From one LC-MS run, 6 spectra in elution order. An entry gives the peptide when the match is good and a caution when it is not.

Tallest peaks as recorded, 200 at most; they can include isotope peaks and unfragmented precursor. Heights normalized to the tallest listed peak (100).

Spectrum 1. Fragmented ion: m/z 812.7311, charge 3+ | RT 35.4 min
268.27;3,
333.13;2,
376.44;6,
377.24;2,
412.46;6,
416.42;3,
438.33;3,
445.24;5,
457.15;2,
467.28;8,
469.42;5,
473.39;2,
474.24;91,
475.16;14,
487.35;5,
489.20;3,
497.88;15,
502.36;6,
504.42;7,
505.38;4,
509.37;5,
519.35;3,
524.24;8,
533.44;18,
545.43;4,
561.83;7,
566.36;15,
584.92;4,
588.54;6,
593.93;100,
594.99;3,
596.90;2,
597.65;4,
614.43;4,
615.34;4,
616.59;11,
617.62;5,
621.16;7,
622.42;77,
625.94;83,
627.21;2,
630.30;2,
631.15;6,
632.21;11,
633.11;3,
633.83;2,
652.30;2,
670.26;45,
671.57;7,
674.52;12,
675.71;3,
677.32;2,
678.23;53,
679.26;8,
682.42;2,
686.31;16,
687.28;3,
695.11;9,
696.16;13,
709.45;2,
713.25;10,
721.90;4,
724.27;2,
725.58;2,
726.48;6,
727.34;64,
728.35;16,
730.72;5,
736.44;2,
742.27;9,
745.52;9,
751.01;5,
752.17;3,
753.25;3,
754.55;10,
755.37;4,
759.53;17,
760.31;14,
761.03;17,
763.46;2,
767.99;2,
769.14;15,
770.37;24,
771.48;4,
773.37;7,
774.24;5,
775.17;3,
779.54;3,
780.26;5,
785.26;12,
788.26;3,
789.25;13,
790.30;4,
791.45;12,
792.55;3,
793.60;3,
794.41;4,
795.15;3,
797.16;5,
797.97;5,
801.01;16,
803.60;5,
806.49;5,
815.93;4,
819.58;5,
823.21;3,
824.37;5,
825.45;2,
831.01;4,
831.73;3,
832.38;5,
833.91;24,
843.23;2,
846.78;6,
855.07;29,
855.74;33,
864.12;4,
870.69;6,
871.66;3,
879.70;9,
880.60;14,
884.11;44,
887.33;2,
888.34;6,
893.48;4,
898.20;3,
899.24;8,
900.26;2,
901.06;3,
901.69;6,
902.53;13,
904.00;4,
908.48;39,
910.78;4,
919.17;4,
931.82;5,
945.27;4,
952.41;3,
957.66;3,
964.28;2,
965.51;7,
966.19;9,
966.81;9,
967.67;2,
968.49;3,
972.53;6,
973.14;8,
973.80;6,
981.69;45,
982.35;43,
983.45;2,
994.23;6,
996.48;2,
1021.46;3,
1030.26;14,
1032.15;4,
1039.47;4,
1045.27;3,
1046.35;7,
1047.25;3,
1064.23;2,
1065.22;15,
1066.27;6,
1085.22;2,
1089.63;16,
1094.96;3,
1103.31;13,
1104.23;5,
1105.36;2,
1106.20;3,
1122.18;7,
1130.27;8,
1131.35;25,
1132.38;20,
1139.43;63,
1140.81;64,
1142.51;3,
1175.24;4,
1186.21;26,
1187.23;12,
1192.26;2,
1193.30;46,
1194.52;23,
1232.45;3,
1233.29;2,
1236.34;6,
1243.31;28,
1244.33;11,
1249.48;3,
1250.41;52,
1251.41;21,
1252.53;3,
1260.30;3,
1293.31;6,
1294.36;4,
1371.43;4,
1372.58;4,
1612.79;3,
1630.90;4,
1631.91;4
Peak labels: b3 = 445.24 | y4 = 474.24 | y4 isotope = 475.16 | y11++ = 593.93 | b13-H2O++ = 616.59 | y5 = 621.16 | y12++ = 622.42 | b13++ = 625.94 | b6 = 670.26 | b14++ = 674.52 | y6 = 678.23 | y6 isotope = 679.26 | y13++ = 686.31 | b7 = 727.34 | b7 isotope = 728.35 | b16++ = 759.53 | y7-NH3 = 789.25 | y7-NH3 isotope = 790.30 | b8 = 824.37 | b8 isotope = 825.45 | y17++ = 855.74 | b18++ = 879.70 | y18++ = 884.11 | b19++ = 908.48 | b20++ = 981.69 | b11 = 1065.22 | b11 isotope = 1066.27 | b23++ = 1131.35 | y11 = 1186.21 | y11 isotope = 1187.23 | b12 = 1193.30 | y12 = 1243.31 | y12 isotope = 1244.33 | b13 = 1250.41 | b13 isotope = 1251.41 | y13 = 1371.43 | y13 isotope = 1372.58
Putative peptide: (+229.16)-GASGPAGPP(+15.99)GAQGPP(+15.99)GLQGM(+15.99)P(+15.99)GER (fair)

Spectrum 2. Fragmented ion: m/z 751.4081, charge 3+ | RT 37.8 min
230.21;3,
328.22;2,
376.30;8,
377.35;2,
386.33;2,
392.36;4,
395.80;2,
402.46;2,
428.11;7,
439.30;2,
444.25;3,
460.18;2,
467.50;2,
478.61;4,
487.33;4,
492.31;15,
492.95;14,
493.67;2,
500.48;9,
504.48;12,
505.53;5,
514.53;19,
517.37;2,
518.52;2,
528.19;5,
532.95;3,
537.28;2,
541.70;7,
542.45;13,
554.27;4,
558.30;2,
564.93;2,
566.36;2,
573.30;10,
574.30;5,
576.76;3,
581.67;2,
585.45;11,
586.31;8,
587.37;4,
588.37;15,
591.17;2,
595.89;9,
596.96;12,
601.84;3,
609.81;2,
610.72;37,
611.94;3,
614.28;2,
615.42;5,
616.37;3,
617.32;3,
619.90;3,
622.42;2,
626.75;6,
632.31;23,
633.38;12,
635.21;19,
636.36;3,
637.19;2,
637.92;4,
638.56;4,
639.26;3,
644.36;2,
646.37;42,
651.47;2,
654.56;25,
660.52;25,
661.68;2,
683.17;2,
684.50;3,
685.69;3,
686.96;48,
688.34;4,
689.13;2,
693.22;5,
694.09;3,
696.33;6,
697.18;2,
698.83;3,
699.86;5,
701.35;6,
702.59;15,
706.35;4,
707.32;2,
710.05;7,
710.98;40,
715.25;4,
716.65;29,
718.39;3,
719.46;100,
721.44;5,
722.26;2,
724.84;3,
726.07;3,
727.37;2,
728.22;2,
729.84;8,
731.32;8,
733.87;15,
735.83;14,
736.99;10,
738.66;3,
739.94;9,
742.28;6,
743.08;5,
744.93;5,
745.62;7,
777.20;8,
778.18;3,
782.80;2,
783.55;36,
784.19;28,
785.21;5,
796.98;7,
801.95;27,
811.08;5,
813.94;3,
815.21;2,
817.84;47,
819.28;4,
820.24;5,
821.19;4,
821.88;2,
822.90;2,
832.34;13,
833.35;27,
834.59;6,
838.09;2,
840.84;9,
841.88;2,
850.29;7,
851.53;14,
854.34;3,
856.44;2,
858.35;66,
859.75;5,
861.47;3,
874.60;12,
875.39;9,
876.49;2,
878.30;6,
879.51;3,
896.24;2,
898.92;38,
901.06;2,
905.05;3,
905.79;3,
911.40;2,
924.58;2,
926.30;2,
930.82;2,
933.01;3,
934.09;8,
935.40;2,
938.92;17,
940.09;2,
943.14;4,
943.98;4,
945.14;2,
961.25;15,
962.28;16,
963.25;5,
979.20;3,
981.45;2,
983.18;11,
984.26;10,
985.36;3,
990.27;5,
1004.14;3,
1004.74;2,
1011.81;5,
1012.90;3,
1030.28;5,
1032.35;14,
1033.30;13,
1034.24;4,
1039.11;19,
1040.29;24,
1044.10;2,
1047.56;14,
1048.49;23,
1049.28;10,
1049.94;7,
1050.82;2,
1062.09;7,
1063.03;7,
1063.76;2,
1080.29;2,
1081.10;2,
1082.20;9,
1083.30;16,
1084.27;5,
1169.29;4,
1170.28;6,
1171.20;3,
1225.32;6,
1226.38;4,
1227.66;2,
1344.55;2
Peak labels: y1 = 376.30 | y1 isotope = 377.35 | b7++ = 492.31 | y2 = 504.48 | y2 isotope = 505.53 | y8++ = 585.45 | b9++ = 610.72 | y3 = 632.31 | y3 isotope = 633.38 | y9++ = 635.21 | b4 = 654.56 | b5 = 783.55 | b14++ = 874.60 | b15++ = 938.92 | y15++ = 961.25
Putative peptide: (+229.16)-TVSHEAEVHAESLQQK(+229.16) selected as M+1 (good)
PTMs: a TMT 6/10/11-plex tag on the N-terminus and a TMT 6/10/11-plex tag on K16
Taxon: Homo sapiens
Order not shown by the fragments: V2-H4, A6-E7, A10-L13

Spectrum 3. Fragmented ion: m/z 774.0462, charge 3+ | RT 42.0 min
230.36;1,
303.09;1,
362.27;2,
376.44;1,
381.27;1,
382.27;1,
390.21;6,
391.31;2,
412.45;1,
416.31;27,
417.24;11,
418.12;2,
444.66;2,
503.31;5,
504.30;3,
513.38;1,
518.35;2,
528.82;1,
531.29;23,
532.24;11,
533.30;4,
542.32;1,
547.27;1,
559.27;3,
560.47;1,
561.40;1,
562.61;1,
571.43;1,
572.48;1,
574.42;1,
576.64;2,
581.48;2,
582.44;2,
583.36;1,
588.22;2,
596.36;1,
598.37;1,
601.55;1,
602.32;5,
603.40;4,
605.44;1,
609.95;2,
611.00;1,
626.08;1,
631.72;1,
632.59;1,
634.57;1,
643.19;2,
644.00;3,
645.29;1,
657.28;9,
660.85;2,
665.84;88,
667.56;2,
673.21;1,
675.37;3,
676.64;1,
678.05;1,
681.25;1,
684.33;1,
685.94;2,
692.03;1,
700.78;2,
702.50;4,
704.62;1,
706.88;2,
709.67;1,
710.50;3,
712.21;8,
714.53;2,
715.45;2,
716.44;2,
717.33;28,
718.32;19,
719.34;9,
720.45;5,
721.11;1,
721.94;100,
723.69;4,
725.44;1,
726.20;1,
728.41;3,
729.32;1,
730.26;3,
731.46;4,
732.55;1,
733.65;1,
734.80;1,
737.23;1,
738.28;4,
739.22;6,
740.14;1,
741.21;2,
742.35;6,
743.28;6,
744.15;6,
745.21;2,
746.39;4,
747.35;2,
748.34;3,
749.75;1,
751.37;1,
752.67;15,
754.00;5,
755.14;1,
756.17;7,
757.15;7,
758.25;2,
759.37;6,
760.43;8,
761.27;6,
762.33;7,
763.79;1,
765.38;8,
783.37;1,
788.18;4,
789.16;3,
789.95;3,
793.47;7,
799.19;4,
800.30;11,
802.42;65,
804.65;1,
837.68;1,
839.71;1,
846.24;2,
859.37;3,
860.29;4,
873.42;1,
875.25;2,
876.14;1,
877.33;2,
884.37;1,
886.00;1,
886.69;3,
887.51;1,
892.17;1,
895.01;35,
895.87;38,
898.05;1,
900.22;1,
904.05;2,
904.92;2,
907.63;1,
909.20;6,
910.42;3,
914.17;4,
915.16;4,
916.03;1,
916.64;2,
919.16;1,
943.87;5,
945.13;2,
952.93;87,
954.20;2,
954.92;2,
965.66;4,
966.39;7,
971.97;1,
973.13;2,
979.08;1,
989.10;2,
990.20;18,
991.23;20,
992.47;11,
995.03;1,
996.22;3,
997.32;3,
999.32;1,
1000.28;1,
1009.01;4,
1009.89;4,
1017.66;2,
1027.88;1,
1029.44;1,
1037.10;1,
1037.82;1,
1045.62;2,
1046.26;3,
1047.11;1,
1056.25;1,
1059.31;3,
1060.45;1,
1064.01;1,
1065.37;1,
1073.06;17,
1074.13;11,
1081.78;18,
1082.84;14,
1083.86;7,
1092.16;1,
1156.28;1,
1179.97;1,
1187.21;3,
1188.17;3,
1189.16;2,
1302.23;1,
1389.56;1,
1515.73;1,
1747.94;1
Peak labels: b1 = 390.21 | b1 isotope = 391.31 | y3 = 416.31 | b2 = 503.31 | y4 = 531.29 | y4 isotope = 532.24 | b3 = 602.32 | b4 = 717.33 | y6 = 743.28 | y7 = 800.30 | y16++ = 859.37 | b15++ = 895.01 | b16++ = 952.93 | y18++ = 965.66 | b7 = 990.20 | b17++ = 1009.01 | b18++ = 1073.06
Putative peptide: (+229.16)-C(+57.02)LVDASDTSQGRGPDDLQR selected as M+1 (good); or (+229.16)-C(+57.02)LVDASDTSQ(+0.98)GRGPDDLQR (speculative)
The extra dalton could be deamidation or an isotope peak.
PTMs: a TMT 6/10/11-plex tag on the N-terminus and carbamidomethylation on C1
Taxon: Homo sapiens
Order not shown by the fragments: A5-D7, T8-R12, P14-D15

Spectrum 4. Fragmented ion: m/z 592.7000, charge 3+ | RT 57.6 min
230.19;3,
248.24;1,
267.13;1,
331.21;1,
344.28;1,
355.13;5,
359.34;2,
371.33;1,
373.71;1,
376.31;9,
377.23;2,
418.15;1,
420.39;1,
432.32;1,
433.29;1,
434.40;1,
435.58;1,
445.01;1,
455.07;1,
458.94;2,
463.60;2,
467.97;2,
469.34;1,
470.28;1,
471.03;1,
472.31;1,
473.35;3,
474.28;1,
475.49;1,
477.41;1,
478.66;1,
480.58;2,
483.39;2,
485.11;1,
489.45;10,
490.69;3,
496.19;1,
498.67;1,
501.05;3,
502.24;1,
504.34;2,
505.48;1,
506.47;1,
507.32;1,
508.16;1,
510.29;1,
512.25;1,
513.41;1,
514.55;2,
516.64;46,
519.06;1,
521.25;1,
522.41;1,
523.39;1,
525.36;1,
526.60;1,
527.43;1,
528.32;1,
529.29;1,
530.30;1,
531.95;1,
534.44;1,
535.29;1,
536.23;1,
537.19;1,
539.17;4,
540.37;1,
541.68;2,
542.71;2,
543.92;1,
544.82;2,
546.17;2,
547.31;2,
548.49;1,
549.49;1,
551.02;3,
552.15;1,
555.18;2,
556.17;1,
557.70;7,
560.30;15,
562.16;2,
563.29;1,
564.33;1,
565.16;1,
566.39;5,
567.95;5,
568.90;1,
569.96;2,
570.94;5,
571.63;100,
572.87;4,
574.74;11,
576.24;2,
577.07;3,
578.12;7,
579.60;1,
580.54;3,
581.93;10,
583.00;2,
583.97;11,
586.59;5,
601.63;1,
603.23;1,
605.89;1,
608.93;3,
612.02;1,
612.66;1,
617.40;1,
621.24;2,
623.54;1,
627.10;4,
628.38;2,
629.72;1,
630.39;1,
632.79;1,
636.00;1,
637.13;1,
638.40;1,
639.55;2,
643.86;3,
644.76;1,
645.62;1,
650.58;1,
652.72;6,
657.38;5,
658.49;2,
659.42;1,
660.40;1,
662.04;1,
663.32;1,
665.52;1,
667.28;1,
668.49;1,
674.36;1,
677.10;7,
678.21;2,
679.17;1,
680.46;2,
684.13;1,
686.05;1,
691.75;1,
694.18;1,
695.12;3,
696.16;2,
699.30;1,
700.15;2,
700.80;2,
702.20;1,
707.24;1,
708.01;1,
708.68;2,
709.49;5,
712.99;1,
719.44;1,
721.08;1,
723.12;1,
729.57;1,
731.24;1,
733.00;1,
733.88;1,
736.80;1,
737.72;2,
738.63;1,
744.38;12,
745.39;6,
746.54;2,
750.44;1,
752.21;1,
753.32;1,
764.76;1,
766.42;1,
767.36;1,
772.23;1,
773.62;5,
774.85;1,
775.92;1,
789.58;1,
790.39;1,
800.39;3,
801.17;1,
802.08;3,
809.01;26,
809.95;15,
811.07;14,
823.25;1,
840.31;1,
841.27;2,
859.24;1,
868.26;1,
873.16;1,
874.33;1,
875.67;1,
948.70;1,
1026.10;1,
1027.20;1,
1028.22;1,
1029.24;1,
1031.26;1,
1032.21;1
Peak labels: y1 = 376.31 | y1 isotope = 377.23 | y2 = 489.45 | b5++ = 516.64 | y3 = 560.30 | y4 = 657.38 | y4 isotope = 658.49 | y5 = 744.38 | y5 isotope = 745.39
Putative peptide: (+229.16)-ELSK(+229.16)DSPALK(+229.16) selected as M+1 (firm)
PTMs: a TMT 6/10/11-plex tag on the N-terminus, a TMT 6/10/11-plex tag on K4 and a TMT 6/10/11-plex tag on K10
Taxon: Homo sapiens
Order not shown by the fragments: E1-D5

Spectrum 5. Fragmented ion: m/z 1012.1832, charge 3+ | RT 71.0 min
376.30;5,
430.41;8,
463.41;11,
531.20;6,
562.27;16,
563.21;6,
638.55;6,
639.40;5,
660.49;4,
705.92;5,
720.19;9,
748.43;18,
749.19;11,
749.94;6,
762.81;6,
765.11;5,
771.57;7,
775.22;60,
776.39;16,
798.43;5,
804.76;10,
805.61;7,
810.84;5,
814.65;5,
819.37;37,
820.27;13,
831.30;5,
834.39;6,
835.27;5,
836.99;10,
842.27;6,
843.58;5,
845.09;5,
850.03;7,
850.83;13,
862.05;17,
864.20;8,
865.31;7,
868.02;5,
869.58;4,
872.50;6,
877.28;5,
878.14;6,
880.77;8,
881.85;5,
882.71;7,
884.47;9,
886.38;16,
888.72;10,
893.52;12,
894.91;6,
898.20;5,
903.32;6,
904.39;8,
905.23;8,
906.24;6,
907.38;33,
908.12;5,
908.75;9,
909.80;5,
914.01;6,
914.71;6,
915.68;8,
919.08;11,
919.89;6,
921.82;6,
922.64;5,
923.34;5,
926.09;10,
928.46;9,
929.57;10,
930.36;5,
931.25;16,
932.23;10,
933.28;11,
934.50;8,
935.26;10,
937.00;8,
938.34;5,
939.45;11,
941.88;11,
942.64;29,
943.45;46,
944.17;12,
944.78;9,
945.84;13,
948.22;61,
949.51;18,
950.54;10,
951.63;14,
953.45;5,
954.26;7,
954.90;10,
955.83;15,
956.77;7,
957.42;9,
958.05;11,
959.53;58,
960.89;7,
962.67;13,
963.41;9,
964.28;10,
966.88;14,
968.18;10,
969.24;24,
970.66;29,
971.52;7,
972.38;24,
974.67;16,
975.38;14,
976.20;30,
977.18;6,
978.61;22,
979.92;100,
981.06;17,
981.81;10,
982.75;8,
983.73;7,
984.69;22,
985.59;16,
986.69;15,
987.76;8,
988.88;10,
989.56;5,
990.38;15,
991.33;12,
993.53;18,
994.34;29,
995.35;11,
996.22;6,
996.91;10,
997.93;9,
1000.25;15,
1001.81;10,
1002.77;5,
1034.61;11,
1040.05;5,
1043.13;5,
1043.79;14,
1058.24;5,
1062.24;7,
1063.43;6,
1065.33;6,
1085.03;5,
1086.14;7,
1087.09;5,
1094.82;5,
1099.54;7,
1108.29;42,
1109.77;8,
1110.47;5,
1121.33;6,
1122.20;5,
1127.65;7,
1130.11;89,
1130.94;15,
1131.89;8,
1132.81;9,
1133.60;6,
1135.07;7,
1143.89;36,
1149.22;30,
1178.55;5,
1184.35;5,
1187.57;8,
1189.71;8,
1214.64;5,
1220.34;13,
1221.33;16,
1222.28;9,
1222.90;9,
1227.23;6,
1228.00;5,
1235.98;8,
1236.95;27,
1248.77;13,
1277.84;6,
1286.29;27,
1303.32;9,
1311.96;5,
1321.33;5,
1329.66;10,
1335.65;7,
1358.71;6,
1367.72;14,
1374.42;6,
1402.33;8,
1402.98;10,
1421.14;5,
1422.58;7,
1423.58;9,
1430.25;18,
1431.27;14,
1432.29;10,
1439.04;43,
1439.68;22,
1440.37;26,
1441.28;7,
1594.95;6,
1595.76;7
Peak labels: y1 = 376.30 | b3 = 531.20 | y3 = 562.27 | y3 isotope = 563.21 | y5 = 748.43 | b5 = 775.22 | b5 isotope = 776.39 | y6 = 819.37 | y6 isotope = 820.27 | b11++ = 850.83 | b12++ = 907.38 | b13++ = 943.45 | y7 = 948.22 | b16++ = 1108.29 | y17++ = 1130.11 | b17++ = 1143.89 | y10 = 1220.34 | b20++ = 1286.29 | b21++ = 1329.66 | b9 = 1439.68
Putative peptide: (+229.16)-AETEDSGK(+229.16)YTC(+57.02)IASNEAGEVSK(+229.16) selected as M+1 (firm)
PTMs: a TMT 6/10/11-plex tag on the N-terminus, a TMT 6/10/11-plex tag on K8, carbamidomethylation on C11 and a TMT 6/10/11-plex tag on K22
Taxon: Homo sapiens
Order not shown by the fragments: A1-T3, E4-D5, S6-Y9, T10-C11, S14-N15, G18-E19

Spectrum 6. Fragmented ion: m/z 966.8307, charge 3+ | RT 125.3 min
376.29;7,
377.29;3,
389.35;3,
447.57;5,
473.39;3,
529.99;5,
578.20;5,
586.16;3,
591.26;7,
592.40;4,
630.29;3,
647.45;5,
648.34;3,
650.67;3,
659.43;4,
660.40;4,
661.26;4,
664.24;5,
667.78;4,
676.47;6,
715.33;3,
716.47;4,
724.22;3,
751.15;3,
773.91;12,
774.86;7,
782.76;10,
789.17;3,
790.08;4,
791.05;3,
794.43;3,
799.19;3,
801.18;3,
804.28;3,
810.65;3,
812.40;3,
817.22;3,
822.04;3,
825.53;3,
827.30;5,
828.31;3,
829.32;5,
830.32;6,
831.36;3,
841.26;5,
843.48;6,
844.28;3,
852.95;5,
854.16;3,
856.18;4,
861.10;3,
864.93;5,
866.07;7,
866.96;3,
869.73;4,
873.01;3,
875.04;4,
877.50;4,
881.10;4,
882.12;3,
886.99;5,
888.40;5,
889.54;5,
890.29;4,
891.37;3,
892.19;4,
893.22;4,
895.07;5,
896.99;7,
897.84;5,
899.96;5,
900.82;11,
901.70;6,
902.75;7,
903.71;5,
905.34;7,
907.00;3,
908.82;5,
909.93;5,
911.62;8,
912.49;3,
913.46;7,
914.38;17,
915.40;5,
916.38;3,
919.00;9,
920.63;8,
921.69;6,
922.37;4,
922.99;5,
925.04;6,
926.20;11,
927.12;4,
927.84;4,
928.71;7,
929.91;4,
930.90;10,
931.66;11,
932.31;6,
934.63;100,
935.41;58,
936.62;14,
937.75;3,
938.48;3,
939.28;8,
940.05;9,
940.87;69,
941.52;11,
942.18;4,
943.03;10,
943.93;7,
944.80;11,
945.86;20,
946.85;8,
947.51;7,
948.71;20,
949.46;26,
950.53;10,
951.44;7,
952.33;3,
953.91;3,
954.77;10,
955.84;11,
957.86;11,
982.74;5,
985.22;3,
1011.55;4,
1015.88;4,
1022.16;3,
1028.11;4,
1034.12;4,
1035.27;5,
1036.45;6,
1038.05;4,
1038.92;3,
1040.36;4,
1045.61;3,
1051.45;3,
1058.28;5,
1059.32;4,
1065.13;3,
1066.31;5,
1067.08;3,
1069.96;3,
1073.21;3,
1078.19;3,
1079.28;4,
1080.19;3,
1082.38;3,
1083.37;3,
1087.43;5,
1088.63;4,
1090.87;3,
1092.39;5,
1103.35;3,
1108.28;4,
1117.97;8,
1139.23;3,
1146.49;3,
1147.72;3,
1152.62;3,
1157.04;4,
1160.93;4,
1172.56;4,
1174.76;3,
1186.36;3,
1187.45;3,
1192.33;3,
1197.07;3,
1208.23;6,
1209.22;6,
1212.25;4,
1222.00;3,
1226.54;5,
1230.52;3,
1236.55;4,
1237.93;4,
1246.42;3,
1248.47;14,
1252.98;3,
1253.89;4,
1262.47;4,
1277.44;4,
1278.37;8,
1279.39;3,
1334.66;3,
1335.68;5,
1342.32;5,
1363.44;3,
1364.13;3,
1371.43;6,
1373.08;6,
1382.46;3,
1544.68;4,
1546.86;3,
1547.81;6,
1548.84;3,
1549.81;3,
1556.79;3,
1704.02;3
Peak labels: y1 = 376.29 | y12++ = 782.76 | b14-H2O++ or b14-NH3++ = 900.82 | y14-H2O++ = 911.62 | y18-H2O++ or y18-NH3++ = 1117.97 | y20++ = 1278.37
Putative peptide: (+229.16)-LRFPAEDEFPDLSAHNNHMAK(+229.16) selected as M+1 (tentative); or (+229.16)-LRFPAEDEFPDLSAHN(+0.98)NHMAK(+229.16) (speculative)
The extra dalton could be deamidation or an isotope peak.

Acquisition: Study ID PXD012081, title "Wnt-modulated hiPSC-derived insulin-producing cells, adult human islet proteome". In terms of species, the sample is from Homo sapiens. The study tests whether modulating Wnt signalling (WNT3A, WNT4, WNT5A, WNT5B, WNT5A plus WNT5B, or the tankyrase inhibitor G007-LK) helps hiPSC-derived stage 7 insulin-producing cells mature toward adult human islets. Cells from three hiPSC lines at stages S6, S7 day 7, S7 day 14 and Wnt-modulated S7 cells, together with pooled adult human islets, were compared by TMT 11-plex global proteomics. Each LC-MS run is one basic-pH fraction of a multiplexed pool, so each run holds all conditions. Recorded for this sample: run type: fraction series; material: hiPSC-derived pancreatic endocrine cells and adult pancreatic islets (mixed in TMT pool); extract: basic pH reversed-phase peptide fraction. The peptides result from digestion with trypsin. Spectra were recorded on Orbitrap Fusion using CID fragmentation. MS2 resolution: low (0.5 m/z tolerance).